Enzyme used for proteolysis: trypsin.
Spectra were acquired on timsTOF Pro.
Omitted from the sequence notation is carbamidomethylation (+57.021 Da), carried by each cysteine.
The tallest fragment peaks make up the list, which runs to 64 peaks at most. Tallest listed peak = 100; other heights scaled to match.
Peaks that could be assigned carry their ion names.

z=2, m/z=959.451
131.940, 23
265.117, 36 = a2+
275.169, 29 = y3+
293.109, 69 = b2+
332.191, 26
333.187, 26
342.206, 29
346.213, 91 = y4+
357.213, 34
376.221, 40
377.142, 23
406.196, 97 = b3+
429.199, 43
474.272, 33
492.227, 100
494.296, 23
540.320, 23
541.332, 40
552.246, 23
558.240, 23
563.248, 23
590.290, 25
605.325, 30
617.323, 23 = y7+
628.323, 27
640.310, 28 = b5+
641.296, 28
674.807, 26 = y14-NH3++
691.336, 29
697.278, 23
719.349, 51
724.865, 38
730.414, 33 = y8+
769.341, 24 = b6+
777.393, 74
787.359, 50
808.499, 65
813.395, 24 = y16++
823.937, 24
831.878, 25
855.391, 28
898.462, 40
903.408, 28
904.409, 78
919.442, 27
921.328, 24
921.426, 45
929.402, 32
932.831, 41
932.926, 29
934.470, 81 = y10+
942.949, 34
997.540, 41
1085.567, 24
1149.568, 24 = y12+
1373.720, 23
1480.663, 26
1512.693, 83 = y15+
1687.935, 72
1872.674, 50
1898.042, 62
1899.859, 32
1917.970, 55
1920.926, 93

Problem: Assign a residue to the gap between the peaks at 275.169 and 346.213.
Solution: The gap is 71.044, which matches alanine (A), residue mass 71.037.

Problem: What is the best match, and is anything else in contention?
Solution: EYIFSENTGM[Oxidation]LGDVAAGK (confidence 99%)

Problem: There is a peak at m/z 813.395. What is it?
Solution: It is y16++ at m/z 813.395: the last 16 residues (IFSENTGMLGDVAAGK), charge 2+.